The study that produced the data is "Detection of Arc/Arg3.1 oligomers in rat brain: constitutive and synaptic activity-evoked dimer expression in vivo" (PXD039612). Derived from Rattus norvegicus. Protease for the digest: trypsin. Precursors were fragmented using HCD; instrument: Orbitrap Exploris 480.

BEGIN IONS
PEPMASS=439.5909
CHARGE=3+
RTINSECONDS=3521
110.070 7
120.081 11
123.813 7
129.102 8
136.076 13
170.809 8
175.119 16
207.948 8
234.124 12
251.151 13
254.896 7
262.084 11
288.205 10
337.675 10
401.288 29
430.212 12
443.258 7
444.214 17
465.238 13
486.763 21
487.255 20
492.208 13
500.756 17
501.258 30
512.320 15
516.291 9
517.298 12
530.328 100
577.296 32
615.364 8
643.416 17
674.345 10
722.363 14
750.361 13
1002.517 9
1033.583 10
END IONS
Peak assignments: 136.076 Y immonium | 175.119 y1 | 288.205 y2 | 337.675 b6²⁺ | 401.288 y3 | 512.320 y4-H2O | 530.328 y4 | 577.296 b5 | 643.416 y5 | 674.345 b6
Possible identities:
* LKYDGPIEILR: 0.99
Formula: C61H101N15O17; Explained intensity: 45%; Bonds covered: 6 of 10; Observed mass: 1315.751 Da; Residues the ladder does not order: L1-G5